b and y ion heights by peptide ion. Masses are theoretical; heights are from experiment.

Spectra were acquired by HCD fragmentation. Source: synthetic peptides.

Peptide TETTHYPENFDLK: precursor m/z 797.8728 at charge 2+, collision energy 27
147.113	23	y1
231.098	13	b2
260.197	51	y2
332.145	5	b3
375.224	8	y3
570.252	30	b5
581.780	26	y9(2+)
610.765	2	b10(2+)
632.304	10	y10(2+)
636.335	8	y5
668.278	12	b11(2+)
682.828	31	y11(2+)
724.820	3	b12(2+)
733.315	67	b6
747.349	4	y12(2+)
765.378	3	y6
862.430	100	y7
959.411	8	b8
1025.494	58	y8
1073.453	5	b9
1162.553	23	y9
1220.522	3	b10
1263.600	5	y10
1335.549	40	b11
1364.648	7	y11
1448.633	13	b12

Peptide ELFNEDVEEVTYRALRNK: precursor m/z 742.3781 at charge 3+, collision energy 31
147.113	8	y1
243.134	53	b2
261.156	4	y2
390.202	3	b3
417.257	1	y3
511.299	9	y8(2+)
560.833	12	y9(2+)
625.354	30	y10(2+)
633.288	2	b5
689.875	61	y11(2+)
739.410	66	y12(2+)
796.923	94	y13(2+)
861.444	73	y14(2+)
918.466	100	y15(2+)
982.989	5	b16(2+)
992.000	87	y16(2+)
1048.542	4	y17(2+)

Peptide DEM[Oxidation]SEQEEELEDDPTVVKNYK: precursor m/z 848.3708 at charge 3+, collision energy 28
147.113	41	y1
245.077	57	b2
310.176	16	y2
392.112	56	b3
424.219	17	y3
474.779	92	y8(2+)
552.314	40	y4
589.806	13	y10(2+)
651.382	37	y5
654.328	22	y11(2+)
710.870	22	y12(2+)
775.391	42	y13(2+)
839.912	100	y14(2+)
904.433	53	y15(2+)
948.551	75	y8
968.463	58	y16(2+)
1032.984	31	y17(2+)
1063.578	17	y9
1076.500	82	y18(2+)
1150.018	30	y19(2+)
1178.605	21	y10